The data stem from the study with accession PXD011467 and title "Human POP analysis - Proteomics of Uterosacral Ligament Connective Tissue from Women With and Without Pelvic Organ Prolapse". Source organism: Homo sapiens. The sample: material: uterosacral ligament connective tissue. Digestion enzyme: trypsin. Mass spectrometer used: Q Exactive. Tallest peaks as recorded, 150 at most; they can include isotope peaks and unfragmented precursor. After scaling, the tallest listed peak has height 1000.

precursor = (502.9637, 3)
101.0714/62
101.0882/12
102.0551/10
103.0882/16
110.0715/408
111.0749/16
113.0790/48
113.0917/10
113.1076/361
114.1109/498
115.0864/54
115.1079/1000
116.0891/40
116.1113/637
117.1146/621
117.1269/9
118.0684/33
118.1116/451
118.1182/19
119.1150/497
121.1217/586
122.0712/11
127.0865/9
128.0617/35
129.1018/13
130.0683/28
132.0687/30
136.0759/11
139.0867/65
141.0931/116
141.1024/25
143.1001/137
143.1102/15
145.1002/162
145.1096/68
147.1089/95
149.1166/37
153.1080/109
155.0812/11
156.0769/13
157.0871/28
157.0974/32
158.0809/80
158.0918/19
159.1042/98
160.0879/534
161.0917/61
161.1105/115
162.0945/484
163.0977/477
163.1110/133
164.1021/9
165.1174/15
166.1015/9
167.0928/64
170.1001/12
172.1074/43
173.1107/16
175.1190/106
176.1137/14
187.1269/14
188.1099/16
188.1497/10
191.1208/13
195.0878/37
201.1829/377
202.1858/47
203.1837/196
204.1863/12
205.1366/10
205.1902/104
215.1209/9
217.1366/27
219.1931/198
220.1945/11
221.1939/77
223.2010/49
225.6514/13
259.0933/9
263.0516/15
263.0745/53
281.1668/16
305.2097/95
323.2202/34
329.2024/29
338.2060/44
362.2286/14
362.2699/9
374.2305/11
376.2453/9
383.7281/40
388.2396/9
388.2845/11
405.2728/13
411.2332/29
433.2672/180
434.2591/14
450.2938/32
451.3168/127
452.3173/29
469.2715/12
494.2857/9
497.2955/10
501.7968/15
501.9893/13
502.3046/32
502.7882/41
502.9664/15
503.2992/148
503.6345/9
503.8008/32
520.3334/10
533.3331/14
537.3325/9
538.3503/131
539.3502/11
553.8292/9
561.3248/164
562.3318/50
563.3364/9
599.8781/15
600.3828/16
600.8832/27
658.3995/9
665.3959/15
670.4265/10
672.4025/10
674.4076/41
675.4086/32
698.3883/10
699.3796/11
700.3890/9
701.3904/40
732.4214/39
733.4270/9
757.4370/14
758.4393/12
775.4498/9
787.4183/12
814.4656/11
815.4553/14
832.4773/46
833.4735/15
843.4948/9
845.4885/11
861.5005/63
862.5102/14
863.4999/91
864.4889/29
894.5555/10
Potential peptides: {"[+304.2054]-QQLTGHSK[+304.2054]": "99%"}
Modified residues: an iTRAQ 8-plex tag on the N-terminus and an iTRAQ 8-plex tag on K8
Calculated mass: 1505.8775 Da
Bonds covered: 7 of 7
Protein match: Talin-1 (TLN1, Q9Y490)
Residues: 2267-2274
Species: Homo sapiens
Measured neutral mass: 1505.869 Da
Residues whose order the peaks leave open: none
Peak identities:
101.0714 Q immonium
110.0715 H immonium
111.0749 H immonium iso1
113.1076 reporter ion
114.1109 reporter ion
115.1079 reporter ion
116.1113 reporter ion
117.1146 reporter ion
118.1116 reporter ion
118.1182 reporter ion
119.1150 reporter ion
121.1217 reporter ion
305.2097 cleaved tag
329.2024 y3-H2O++
338.2060 y3++
405.2728 a1
433.2672 b1
451.3168 y1
452.3173 y1 iso1
520.3334 y2-H2O
533.3331 a2
538.3503 y2
539.3502 y2 iso1
561.3248 b2
562.3318 b2 iso1
563.3364 b2 iso2
674.4076 b3
675.4086 b3 iso1
732.4214 y4
733.4270 y4 iso1
757.4370 b4-H2O
758.4393 b4-H2O iso1
775.4498 b4
814.4656 b5-H2O
815.4553 b5-NH3
832.4773 b5
833.4735 b5 iso1